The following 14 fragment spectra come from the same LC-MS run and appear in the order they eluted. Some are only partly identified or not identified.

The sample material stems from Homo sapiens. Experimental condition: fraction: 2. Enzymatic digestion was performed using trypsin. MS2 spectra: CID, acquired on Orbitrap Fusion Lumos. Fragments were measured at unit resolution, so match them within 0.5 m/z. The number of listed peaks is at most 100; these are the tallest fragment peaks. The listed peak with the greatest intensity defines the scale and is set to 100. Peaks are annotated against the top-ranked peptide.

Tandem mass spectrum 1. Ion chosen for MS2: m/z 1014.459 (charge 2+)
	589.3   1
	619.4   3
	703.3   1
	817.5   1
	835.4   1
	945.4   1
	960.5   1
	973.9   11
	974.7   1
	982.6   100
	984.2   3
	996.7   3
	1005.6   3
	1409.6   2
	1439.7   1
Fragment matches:
619.4 y7
1439.7 y14
589.3 b3 +(tmt)-ETE
703.3 b4 +N
945.4 b6 +NQ
1409.6 b10
1005.6 parent-18^2
Peptide candidates:
1. (tmt)-ETENNQM(ox)TSESGATAGR (90%)

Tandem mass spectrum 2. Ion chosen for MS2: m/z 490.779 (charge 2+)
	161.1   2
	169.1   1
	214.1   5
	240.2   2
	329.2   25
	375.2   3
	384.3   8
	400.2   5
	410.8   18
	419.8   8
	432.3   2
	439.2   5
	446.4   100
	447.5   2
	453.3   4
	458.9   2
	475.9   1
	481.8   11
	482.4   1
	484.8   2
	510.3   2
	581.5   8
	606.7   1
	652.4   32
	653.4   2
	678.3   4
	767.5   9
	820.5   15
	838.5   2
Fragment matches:
329.2 y3 +PGR
400.2 y4 +A
581.5 b6
652.4 b7 +A
214.1 y2-18
481.8 parent-18^2
653.4 b7 isotope
Peptide candidates:
1. (ac)-AAPVVTAPGR (60%)

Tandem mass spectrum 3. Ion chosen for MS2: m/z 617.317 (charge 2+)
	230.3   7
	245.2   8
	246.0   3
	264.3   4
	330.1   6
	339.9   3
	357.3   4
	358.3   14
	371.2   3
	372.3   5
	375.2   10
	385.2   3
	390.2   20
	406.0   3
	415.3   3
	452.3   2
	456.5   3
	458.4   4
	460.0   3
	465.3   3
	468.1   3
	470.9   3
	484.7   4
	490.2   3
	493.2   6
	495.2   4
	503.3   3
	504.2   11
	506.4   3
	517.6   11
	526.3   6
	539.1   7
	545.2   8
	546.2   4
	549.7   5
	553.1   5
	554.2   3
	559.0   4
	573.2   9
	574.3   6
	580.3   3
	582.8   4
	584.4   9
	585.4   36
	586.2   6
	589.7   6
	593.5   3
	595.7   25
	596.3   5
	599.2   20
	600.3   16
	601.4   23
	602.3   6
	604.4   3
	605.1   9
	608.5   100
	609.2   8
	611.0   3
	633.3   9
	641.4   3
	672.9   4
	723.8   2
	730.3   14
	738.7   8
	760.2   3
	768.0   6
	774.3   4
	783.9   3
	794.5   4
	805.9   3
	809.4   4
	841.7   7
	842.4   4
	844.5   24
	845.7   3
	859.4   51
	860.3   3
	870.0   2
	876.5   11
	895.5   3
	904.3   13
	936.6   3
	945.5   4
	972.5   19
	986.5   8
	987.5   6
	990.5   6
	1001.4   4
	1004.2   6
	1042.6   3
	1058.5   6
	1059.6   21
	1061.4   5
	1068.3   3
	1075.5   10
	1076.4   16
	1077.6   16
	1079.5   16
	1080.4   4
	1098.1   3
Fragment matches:
375.2 y3 +LSR
504.2 y4 +E
633.3 y5 +E
876.5 y7 +NE
358.3 b1 +(tmt)-Q
601.4 b3 +NE
730.3 b4 +E
859.4 b5 +E
972.5 b6 +L
1059.6 b7 +S
245.2 y2-17
584.4 b3-17
842.4 b5-17
573.2 a3
608.5 parent-18^2
602.3 b3 isotope
860.3 b5 isotope
Peptide candidates:
1. (tmt)-QNEEELSR (99%)

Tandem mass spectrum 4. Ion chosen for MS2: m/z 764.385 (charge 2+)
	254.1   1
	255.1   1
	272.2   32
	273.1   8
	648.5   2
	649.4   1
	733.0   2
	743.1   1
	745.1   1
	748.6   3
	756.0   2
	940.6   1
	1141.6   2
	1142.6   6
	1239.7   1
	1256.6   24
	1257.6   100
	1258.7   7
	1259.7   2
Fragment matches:
272.2 y2 +PR
648.5 b4
1141.6 b8
1256.6 b9 +D
748.6 a5
Peptide candidates:
1. (tmt)-FATVQYSDDPR (90%)

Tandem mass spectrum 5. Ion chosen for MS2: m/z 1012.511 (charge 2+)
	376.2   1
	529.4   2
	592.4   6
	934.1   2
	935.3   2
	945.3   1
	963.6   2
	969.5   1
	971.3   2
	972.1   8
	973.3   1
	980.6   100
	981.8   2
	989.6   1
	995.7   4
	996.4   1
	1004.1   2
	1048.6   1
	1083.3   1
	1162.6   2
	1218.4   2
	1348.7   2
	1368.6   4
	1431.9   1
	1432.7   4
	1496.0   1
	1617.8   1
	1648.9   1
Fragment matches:
592.4 y3 +SEK(tmt)
1348.7 y9
529.4 b3 +(tmt)-LGE
1432.7 b10
Peptide candidates:
1. (tmt)-LGEM(ox)WNNLNDSEK(tmt) (90%)

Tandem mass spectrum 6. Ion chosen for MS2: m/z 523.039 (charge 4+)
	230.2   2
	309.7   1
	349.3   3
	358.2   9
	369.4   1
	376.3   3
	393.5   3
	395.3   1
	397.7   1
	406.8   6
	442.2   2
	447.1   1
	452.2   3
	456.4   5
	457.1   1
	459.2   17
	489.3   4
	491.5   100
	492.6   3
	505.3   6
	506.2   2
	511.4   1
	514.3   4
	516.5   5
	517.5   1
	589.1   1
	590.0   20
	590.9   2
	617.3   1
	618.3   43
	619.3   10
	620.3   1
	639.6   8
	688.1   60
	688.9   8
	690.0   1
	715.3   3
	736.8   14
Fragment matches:
376.3 y1 +K(tmt)
516.5 y6^2
590.0 y7^2 +F
639.6 y8^2 +V
688.1 y9^2 +P
459.2 y9^3
736.8 y10^2 +P
491.5 y10^3
489.3 b3 +(tmt)-GSD
618.3 b4 +E
715.3 b5 +P
456.4 b7^2 +PV
358.2 y1-18 or b5^2
619.3 b4 isotope
Peptide candidates:
1. (tmt)-GSDEPPVFLEIHYK(tmt) (99%)

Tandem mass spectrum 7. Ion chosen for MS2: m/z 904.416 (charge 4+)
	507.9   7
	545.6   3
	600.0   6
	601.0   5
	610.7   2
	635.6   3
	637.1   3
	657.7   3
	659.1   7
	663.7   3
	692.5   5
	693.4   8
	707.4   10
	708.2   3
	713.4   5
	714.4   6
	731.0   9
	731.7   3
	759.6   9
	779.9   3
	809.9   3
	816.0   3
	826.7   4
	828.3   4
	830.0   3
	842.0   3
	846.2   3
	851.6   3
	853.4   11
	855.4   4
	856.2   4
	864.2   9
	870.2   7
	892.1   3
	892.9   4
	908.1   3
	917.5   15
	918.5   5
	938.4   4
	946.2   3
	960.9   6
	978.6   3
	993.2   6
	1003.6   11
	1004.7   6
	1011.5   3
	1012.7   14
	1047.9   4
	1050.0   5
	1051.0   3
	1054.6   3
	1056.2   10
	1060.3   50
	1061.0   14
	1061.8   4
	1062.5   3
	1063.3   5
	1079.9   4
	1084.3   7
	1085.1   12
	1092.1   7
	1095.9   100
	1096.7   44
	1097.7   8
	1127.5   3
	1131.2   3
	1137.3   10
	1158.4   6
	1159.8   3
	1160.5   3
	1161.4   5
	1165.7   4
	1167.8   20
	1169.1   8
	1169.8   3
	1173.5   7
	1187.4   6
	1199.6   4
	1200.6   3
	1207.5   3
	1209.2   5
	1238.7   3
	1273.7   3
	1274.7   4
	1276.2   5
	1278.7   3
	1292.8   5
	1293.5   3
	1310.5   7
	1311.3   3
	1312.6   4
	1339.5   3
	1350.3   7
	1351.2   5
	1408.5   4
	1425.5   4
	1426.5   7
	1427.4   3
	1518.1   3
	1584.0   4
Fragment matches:
1425.5 y12
1061.0 y18^2
692.5 b4
917.5 b6 +PQ
1127.5 b8 +PL
1003.6 b16^2
1060.3 b17^2 +L
1095.9 b18^2 +A
918.5 b6 isotope
Peptide candidates:
1. (tmt)-VDTFPQPLAAPQC(cam)HTLLAPEMEDNEMSC(cam)SP (90%)

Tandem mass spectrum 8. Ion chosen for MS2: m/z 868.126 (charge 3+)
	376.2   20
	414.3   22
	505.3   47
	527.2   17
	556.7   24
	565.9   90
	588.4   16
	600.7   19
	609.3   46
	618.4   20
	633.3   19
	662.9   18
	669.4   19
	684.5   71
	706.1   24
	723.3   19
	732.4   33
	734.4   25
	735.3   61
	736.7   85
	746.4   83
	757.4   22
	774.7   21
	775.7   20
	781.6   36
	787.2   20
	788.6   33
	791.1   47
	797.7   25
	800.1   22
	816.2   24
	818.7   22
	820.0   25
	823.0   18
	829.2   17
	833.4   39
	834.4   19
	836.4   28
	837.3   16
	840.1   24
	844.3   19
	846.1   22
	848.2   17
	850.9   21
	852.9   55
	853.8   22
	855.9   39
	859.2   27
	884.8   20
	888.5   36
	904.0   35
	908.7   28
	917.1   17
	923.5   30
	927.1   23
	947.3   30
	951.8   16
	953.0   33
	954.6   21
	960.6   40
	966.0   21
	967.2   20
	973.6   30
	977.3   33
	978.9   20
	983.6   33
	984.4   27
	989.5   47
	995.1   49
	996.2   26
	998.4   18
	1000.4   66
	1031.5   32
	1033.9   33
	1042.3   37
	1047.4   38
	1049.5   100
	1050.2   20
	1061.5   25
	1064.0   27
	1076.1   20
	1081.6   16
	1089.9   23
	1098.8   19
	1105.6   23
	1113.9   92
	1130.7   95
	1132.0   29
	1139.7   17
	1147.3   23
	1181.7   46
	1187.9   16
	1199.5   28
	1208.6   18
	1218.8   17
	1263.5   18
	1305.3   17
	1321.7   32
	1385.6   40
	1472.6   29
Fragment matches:
376.2 y1 +K(tmt)
505.3 y2 +E
618.4 y3 +L
732.4 y4 +N
833.4 y5 +T
1130.7 y8 +PSL
565.9 y8^2
609.3 y9^2 +S
746.4 y11^2 +SW
983.6 b7
1199.5 b9 +ES
1385.6 b10 +W
1472.6 b11 +S
736.7 b11^2
829.2 b13^2 +PS
1049.5 b17^2
1113.9 b18^2 +E
836.4 b6-18
684.5 b10-18^2
927.1 b15-18^2
834.4 y5 isotope
837.3 b6-18 isotope
Peptide candidates:
1. (tmt)-ILGDPEEESWSPSLTNLEK(tmt) (98%)

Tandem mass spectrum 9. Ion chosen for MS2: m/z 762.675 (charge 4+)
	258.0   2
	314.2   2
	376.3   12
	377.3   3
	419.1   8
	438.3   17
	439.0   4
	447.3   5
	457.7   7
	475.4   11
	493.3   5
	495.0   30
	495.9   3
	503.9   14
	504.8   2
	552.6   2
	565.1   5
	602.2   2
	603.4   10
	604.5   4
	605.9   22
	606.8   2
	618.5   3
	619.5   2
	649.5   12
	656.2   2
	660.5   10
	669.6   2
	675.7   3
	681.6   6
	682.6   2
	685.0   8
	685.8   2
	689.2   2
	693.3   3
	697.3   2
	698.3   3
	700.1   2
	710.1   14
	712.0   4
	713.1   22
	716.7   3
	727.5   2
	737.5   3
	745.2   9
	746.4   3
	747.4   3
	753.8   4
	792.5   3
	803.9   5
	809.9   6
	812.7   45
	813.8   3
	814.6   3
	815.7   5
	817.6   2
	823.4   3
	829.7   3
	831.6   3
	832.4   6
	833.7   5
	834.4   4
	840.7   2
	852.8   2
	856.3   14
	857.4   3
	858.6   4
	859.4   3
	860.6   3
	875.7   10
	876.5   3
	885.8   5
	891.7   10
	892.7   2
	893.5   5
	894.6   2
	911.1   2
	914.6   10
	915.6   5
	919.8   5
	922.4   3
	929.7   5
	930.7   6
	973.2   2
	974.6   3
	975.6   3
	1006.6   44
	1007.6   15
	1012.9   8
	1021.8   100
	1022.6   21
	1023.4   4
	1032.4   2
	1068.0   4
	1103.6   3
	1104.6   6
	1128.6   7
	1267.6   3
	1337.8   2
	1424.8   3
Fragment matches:
376.3 y1 +K(tmt)
475.4 y2 +V
603.4 y3 +Q
817.6 y5 +TL
914.6 y6 +P
605.9 y9^2 +PQA
649.5 y10^2 +S
685.0 y11^2 +A
812.7 y14^2 +PSA
856.3 y15^2 +S
929.7 y16^2 +F
1021.8 y18^2 +PS
1128.6 y20^2 +TL
693.3 b4
792.5 b5 +V
893.5 b6 +T
1006.6 b7 +L
503.9 b7^2
1103.6 b8 +P
1337.8 b10 +SF
1424.8 b11 +S
713.1 b11^2
377.3 y1 isotope
604.5 y3 isotope
894.6 b6 isotope
915.6 y6 isotope
1007.6 b7 isotope
Peptide candidates:
1. (tmt)-SFTQVTLPSFSPSAASPQAPTLQVK(tmt) (99%)

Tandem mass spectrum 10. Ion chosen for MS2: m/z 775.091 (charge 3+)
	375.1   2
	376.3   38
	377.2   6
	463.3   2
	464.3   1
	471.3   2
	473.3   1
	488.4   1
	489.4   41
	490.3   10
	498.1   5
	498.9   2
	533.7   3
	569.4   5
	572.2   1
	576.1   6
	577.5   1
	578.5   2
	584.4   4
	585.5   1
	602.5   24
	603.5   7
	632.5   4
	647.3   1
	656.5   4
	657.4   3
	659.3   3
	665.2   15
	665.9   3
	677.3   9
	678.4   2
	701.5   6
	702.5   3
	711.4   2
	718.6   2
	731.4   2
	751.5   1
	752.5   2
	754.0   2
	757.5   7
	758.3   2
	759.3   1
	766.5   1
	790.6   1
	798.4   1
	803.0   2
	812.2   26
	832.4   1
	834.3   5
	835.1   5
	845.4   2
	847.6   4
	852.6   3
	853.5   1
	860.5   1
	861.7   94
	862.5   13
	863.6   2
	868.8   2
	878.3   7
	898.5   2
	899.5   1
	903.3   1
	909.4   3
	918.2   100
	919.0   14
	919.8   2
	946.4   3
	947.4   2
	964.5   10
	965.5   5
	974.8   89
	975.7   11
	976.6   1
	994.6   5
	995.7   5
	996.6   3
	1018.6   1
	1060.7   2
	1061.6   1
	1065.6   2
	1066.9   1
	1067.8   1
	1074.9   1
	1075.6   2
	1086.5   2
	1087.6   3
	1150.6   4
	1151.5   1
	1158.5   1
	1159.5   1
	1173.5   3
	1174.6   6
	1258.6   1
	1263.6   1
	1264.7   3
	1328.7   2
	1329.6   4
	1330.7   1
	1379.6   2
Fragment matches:
376.3 y1 +K(tmt)
489.4 y2 +I
602.5 y3 +L
701.5 y4 +V
1060.7 y7 +DDE
677.3 b4
964.5 b7 +TGE
1150.6 b8 +W
812.2 b12^2
861.7 b13^2 +V
918.2 b14^2 +L
974.8 b15^2 +I
471.3 y2-18
584.4 y3-18
659.3 b4-18
377.2 y1 isotope
490.3 y2 isotope
585.5 y3-18 isotope
603.5 y3 isotope
678.4 b4 isotope
702.5 y4 isotope
1061.6 y7 isotope
1151.5 b8 isotope
Peptide candidates:
1. (tmt)-YNAVTGEWLDDEVLIK(tmt) (99%)

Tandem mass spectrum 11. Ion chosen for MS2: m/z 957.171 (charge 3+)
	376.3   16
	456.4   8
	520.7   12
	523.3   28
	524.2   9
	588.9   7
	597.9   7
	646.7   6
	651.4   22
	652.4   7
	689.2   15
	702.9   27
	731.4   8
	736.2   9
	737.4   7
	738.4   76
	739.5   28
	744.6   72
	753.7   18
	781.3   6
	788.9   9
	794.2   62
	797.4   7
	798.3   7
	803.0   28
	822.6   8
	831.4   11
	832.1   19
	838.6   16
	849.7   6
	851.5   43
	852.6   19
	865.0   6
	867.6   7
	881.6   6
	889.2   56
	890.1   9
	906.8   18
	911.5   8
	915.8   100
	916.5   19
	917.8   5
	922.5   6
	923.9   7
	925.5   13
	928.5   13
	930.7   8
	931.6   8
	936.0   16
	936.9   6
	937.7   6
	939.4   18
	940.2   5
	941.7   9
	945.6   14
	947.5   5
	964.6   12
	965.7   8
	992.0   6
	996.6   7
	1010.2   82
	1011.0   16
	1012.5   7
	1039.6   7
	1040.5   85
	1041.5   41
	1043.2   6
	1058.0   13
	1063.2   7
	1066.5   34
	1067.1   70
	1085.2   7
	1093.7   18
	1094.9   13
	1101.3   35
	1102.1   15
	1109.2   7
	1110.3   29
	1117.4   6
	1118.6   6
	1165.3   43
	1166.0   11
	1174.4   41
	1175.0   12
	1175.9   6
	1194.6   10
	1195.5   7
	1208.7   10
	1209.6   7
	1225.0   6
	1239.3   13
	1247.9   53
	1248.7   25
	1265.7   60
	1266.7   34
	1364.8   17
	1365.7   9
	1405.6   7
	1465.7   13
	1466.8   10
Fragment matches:
376.3 y1 +K(tmt)
523.3 y2 +F
651.4 y3 +Q
738.4 y4 +S
851.5 y5 +L
964.6 y6 +L
1093.7 y7 +E
1208.7 y8 +D
1265.7 y9 +G
1364.8 y10 +V
1465.7 y11 +T
838.6 y13^2 +PL
915.8 y15^2 +PG
797.4 b5
911.5 b6 +N
456.4 b6^2
1040.5 b7 +E
520.7 b7^2
1194.6 b9 +PG
597.9 b9^2
702.9 b11^2 +PL
753.7 b12^2 +T
803.0 b13^2 +V
831.4 b14^2 +G
889.2 b15^2 +D
1010.2 b17^2 +EL
1066.5 b18^2 +L
1110.3 b19^2 +S
1174.4 b20^2 +Q
1247.9 b21^2 +F
1248.7 y9-17
1165.3 b20-18^2
1012.5 a7
1101.3 y18^2 or b19-18^2
524.2 y2 isotope
652.4 y3 isotope
739.5 y4 isotope
852.6 y5 isotope
965.7 y6 isotope
1041.5 b7 isotope
1094.9 y7 isotope
1195.5 b9 isotope
1209.6 y8 isotope
1266.7 y9 isotope
1365.7 y10 isotope
1466.8 y11 isotope
Peptide candidates:
1. (tmt)-AETHENEPGPLTVGDELLSQFK(tmt) (99%)

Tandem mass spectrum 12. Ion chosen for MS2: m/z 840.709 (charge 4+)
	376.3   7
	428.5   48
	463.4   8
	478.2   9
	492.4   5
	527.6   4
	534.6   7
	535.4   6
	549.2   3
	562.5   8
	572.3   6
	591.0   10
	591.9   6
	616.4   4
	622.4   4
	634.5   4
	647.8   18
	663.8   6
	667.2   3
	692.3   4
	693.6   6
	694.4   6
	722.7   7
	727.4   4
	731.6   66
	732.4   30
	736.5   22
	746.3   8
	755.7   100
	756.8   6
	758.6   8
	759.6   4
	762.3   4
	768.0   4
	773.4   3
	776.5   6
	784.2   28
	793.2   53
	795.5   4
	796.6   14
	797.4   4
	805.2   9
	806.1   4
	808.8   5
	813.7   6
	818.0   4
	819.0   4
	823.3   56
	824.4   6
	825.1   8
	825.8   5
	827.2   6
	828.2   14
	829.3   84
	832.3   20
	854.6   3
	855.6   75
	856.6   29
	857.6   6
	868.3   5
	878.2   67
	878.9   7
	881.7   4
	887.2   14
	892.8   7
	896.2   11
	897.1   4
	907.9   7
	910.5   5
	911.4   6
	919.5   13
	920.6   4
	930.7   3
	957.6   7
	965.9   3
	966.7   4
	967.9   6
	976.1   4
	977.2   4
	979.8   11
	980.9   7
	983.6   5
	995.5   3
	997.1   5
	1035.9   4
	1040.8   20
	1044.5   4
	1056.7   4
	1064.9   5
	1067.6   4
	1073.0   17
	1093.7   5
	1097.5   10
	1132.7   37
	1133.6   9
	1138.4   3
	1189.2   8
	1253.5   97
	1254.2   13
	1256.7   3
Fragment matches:
376.3 y1 +K(tmt)
463.4 y2 +S
562.5 y3 +V
758.6 y5 +PV
855.6 y6 +P
428.5 y6^2
983.6 y7 +Q
896.2 b13^2
1040.8 b15^2 +C(cam)E
1097.5 b16^2 +L
1132.7 b17^2 +A
1253.5 b19^2 +LQ
887.2 b13-18^2
478.2 a2
759.6 y5 isotope
856.6 y6 isotope
Peptide candidates:
1. (tmt)-YLSHLPLTC(cam)EFSIC(cam)ELALQPPVVSK(tmt) (99%)

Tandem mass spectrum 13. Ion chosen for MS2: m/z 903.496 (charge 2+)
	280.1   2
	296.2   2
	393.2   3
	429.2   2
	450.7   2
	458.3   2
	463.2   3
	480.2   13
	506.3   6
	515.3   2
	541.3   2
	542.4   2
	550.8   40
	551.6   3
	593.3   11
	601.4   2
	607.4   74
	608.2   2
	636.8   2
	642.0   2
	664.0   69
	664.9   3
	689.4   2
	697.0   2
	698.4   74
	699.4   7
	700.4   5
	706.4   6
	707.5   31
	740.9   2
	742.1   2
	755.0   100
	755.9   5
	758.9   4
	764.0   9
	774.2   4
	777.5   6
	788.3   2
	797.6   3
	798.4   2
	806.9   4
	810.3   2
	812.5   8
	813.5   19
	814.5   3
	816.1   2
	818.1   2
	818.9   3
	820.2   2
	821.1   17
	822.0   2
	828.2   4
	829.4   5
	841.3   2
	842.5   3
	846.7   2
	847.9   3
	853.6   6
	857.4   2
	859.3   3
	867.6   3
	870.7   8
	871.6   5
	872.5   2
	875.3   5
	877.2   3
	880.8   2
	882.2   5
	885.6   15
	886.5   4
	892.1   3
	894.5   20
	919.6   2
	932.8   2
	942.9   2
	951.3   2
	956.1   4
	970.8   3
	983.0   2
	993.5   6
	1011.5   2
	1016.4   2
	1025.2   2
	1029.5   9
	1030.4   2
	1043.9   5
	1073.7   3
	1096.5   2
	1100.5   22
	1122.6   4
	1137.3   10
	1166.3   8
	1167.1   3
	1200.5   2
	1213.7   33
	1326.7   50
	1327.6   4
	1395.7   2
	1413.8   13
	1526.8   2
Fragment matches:
280.1 y2 +NF
393.2 y3 +L
480.2 y4 +S
593.3 y5 +L
706.4 y6 +L
777.5 y7 +A
993.5 y9 +SE
458.3 b2 +(tmt)-DI
700.4 b4 +NQ
813.5 b5 +L
1029.5 b7 +SE
1100.5 b8 +A
1213.7 b9 +L
1326.7 b10 +L
1413.8 b11 +S
1526.8 b12 +L
463.2 y4-17
1395.7 b11-18
894.5 parent-18^2
814.5 b5 isotope
1030.4 b7 isotope
1327.6 b10 isotope
Peptide candidates:
1. (tmt)-DINQLSEALLSLNF (99%)

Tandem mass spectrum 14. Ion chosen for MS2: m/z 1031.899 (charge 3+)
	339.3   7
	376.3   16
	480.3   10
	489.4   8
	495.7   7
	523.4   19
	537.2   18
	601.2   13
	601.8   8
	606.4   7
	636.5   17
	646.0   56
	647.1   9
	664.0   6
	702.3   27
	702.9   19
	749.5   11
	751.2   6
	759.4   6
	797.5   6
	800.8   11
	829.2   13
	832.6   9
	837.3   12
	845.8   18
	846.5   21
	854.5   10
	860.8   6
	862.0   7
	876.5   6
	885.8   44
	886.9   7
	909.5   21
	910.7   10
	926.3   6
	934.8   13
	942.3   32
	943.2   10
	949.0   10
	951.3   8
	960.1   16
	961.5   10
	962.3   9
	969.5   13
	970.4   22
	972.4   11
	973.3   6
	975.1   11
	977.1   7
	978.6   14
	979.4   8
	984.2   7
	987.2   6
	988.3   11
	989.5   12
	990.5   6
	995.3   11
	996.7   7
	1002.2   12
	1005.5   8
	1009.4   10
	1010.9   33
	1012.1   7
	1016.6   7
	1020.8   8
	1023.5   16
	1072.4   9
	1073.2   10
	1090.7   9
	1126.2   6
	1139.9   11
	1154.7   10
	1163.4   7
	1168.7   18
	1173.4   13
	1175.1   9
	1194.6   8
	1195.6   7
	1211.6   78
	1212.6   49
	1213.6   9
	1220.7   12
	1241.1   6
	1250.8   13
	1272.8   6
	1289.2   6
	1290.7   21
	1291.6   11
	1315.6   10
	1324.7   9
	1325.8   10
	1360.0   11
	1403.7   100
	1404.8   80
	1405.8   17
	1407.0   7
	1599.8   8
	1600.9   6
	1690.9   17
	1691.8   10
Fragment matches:
376.3 y1 +K(tmt)
523.4 y2 +M(ox)
636.5 y3 +L
749.5 y4 +I
909.5 y5 +C(cam)
1023.5 y6 +N
1154.7 y7 +M
1211.6 y8 +G
606.4 y8^2
1324.7 y9 +I
797.5 y12^2 +VGL
1690.9 y13 +P
876.5 b5
989.5 b6 +L
1090.7 b7 +T
1290.7 b9 +EA
646.0 b9^2
1403.7 b10 +L
751.2 b11^2 +P
1599.8 b12 +V
829.2 b13^2 +G
885.8 b14^2 +L
942.3 b15^2 +I
1173.4 b19^2
1360.0 b22^2 +ILM(ox)
1005.5 y6-18
1194.6 y8-17
1272.8 b9-18
1220.7 b20-18^2
990.5 b6 isotope
1195.6 y8-17 isotope
1212.6 y8 isotope
1291.6 b9 isotope
1404.8 b10 isotope
1600.9 b12 isotope
1691.8 y13 isotope
Peptide candidates:
1. (tmt)-IEQEFLTEALPVGLIGMNC(cam)ILM(ox)K(tmt) (99%)